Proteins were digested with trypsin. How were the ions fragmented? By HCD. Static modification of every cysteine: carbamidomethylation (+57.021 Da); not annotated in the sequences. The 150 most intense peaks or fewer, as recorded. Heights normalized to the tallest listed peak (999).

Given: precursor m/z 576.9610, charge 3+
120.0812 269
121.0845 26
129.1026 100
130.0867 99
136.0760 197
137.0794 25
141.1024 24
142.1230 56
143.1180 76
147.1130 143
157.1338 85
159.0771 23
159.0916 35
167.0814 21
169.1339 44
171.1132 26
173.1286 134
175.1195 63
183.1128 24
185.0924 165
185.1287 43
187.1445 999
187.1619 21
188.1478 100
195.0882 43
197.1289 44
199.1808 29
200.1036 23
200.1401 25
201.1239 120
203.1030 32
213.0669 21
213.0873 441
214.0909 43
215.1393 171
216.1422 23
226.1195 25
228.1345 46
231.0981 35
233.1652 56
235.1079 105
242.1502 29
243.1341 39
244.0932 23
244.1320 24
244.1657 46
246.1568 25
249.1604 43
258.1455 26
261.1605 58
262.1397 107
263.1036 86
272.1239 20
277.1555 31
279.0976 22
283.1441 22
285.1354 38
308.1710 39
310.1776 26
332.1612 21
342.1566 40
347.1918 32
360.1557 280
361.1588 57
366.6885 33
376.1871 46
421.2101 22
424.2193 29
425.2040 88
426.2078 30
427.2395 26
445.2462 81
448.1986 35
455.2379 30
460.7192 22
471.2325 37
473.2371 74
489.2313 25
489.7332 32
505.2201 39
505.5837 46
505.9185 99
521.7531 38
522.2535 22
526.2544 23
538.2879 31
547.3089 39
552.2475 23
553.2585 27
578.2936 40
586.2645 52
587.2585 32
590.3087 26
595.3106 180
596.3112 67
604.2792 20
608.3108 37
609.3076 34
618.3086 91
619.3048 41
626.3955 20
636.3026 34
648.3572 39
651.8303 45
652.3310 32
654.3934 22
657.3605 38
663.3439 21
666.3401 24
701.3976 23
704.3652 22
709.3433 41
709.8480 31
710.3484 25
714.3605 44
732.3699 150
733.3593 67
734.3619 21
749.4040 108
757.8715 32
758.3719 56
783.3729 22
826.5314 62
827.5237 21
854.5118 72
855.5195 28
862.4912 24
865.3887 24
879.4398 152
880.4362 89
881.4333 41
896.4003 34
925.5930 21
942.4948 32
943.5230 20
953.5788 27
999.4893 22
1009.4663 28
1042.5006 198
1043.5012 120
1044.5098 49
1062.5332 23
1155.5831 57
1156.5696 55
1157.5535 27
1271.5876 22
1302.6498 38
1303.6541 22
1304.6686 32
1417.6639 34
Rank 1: TLPDFLYFHGIYDK
Confidence: 99%
Chemical formula: C85H117N17O22 | Calculated monoisotopic mass: 1727.8559 Da | Share of listed intensity explained: 67% | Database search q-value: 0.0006 | Precursor neutral mass: 1727.861 Da | Residues the ladder does not order: T1-L2
Matched peaks:
147.11	y1
262.14	y2
425.20	y3
538.29	y4
595.31	y5
732.37	y6
366.69	y6(2+)
879.44	y7
1042.50	y8
521.75	y8(2+)
1155.58	y9
1302.65	y10
651.83	y10(2+)
709.34	y11(2+)
757.87	y12(2+)
505.58	y12(3+)
215.14	b2
1304.67	b11
129.10	y1-H2O
130.09	y1-NH3
244.13	y2-H2O
714.36	y6-H2O
197.13	b2-H2O
187.14	a2
143.12	int GI-CO
171.11	int GI
185.09	int PD-CO
195.09	int HG
213.09	int PD
233.17	int FL-CO
235.11	int DF-CO
249.16	int LY-CO
261.16	int FL
263.10	int DF
277.16	int LY
279.10	int YD
285.14	int FH
308.17	int HGI
342.16	int FHG
360.16	int PDF
376.19	int DFL
448.20	int YFH
455.24	int FHGI
471.23	int HGIY
473.24	int LPDF
505.22	int YFHG
636.30	int PDFLY
783.37	int PDFLYF
120.08	immonium F
136.08	immonium Y
121.08	immonium F iso1
137.08	immonium Y iso1
188.15	a2 iso1
214.09	int PD iso1
216.14	b2 iso1
361.16	int PDF iso1
426.21	y3 iso1
522.25	y8(2+) iso1
596.31	y5 iso1
652.33	y10(2+) iso1
709.85	y11(2+) iso1
710.35	y11(2+) iso2
758.37	y12(2+) iso1
880.44	y7 iso1
881.43	y7 iso2
1043.50	y8 iso1
1044.51	y8 iso2
1303.65	y10 iso1